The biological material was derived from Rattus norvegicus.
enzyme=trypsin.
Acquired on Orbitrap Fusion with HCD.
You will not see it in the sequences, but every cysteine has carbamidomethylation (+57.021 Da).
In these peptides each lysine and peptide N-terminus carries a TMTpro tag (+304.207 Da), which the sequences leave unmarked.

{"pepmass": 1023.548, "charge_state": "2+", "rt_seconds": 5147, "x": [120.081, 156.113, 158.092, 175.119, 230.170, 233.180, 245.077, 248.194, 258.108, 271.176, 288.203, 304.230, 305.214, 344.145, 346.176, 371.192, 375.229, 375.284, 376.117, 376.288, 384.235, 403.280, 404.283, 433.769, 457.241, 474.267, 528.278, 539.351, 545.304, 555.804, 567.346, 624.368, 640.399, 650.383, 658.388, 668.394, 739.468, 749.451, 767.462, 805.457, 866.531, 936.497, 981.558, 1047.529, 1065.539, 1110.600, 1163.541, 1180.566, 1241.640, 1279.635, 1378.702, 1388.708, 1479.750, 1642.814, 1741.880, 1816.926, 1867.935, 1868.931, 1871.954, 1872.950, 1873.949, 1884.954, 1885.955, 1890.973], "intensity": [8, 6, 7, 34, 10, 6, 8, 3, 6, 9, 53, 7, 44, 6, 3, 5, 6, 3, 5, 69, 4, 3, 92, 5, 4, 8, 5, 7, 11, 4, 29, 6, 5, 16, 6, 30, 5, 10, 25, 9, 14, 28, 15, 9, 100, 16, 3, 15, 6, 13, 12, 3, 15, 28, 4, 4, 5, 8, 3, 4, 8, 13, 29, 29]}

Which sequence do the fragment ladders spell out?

Precursor m/z 1023.548 at 2+ works out to 2045.081 Da neutral mass.

y series, C-terminal end first, starting from the mass of water plus a proton (19.018):
y1 175.119: +156.101 = R
y2 288.203: +113.084 = L/I
y? 474.267: +186.064 = possibly W, or A + D, or E + G (order not shown)
y? 545.304: +71.037 = A
y? 658.388: +113.084 = L/I
y? 805.457: +147.069 = F
y? 936.497: +131.040 = M
y? 1065.539: +129.042 = E
y? 1180.566: +115.027 = D
y? 1279.635: +99.069 = V
y? 1378.702: +99.067 = V
y? 1479.750: +101.048 = T
y? 1642.814: +163.064 = Y
What remains between the final y ion and the whole peptide (MH+)? 403.27 = V with the terminal +304.21

b ions read from the N-terminal end; the starting point is a proton (1.007):
b1 404.283: +403.276 = V with the terminal +304.21
b2 567.346: +163.063 = Y
b3 668.394: +101.048 = T
b4 767.462: +99.068 = V
b5 866.531: +99.069 = V
b6 981.558: +115.027 = D
b7 1110.600: +129.042 = E
b8 1241.640: +131.040 = M
b9 1388.708: +147.068 = F

From these steps alone: VYTVVDEMFLA(186.064 Da)LR. Any L could be I.

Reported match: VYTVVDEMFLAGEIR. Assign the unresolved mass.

The gap of 186.064 is GE, calculated 186.064.
The peptide's calculated mass is 2045.083 Da.

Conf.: 0.99
Annotation:
120.081	Imm-F
158.092	y1-NH3
175.119	y1
245.077	int. DE
258.108	int. AGE
271.176	y2-NH3
288.203	y2
305.214	cleaved tag
344.145	int. VDE
371.192	int. LAGE
376.117	int. DEM
376.288	a1
404.283	b1
457.241	y4-NH3
474.267	y4
528.278	y5-NH3
539.351	a2
545.304	y5
567.346	b2
640.399	a3
650.383	b3-H2O
658.388	y6
668.394	b3
739.468	a4
749.451	b4-H2O
767.462	b4
805.457	y7
866.531	b5
936.497	y8
981.558	b6
1047.529	y9-H2O
1065.539	y9
1110.600	b7
1163.541	y10-NH3
1180.566	y10
1241.640	b8
1279.635	y11
1378.702	y12
1388.708	b9
1479.750	y13
1642.814	y14